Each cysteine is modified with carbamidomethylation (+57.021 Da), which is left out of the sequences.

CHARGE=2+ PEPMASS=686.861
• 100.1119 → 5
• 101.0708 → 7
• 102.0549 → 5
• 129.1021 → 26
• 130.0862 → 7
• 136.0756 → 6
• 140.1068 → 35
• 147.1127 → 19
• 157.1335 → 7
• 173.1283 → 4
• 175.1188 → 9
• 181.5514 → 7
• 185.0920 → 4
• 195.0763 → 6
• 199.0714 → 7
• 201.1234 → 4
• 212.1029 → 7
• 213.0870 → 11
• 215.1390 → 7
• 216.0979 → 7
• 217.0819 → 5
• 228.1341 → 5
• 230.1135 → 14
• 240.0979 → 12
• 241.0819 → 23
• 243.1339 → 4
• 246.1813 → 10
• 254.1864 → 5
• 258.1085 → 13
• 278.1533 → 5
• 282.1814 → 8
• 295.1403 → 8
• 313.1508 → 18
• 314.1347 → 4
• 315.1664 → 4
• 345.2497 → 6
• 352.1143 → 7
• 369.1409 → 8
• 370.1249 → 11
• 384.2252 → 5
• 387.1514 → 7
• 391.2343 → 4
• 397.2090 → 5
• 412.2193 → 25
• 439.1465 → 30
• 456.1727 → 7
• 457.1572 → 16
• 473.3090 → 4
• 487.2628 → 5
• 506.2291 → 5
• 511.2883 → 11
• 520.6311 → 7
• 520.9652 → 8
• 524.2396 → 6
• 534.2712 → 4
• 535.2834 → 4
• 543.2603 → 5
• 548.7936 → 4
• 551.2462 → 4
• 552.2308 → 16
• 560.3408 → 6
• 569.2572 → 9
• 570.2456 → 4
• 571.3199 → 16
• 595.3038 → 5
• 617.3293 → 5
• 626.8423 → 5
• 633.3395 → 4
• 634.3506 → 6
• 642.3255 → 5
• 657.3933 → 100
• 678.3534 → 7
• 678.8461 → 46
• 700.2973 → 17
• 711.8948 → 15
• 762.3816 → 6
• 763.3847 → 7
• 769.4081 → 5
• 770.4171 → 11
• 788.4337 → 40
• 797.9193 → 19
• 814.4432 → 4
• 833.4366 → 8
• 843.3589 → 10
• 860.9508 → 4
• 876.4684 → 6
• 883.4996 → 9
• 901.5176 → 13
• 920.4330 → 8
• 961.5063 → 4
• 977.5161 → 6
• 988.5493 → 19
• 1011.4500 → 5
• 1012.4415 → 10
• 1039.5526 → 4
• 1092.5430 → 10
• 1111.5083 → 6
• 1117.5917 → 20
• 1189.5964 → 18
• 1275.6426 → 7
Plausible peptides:
1) ISNPVYRMQHK, fairly high, 90%
Modified residues: none; Chemical formula: C60H97N19O16S; Theoretical neutral mass: 1371.7081 Da; Matched intensity: 12%; Cleavages seen: 5 of 10; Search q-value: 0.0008; From protein: Multimerin-1 (MMRN1, Q13201); Species: Homo sapiens; Precursor neutral mass: 1371.707 Da
Marked peaks: 101.0708 immonium Q, 129.1021 y(1)-H2O, 130.0862 y(1)-NH3, 136.0756 immonium Y, 147.1127 y(1), 173.1283 a(2), 201.1234 b(2), 315.1664 b(3), 384.2252 a(4), 412.2193 b(4), 511.2883 b(5), 678.3534 precursor-NH3++
Another precursor seems to contribute: QEESLMPSQVVK, charge 2, m/z 687.85; its peaks: 246.1813 y(2), 258.1085 b(2), 345.2497 y(3), 387.1514 b(3), 473.3090 y(4), 560.3408 y(5), 657.3933 y(6), 788.4337 y(7), 901.5176 y(8), 988.5493 y(9), 1117.5917 y(10)

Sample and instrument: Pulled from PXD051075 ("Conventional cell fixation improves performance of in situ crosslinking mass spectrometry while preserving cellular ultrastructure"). The study covers Escherichia coli and Homo sapiens. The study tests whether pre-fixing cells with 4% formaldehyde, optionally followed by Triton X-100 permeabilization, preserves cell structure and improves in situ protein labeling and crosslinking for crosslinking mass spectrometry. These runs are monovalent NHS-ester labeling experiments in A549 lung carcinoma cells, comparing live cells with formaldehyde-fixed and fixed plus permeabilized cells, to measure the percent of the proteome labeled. Conditions of this sample: strain: A549; material: cells; treatment: no fixation; dose: 1 mM labeling reagent; time: 30 min labeling; medium: Ham's F-12K with 10% FBS. The sample was digested using trypsin. MS instrument: Orbitrap Eclipse | fragmentation: HCD.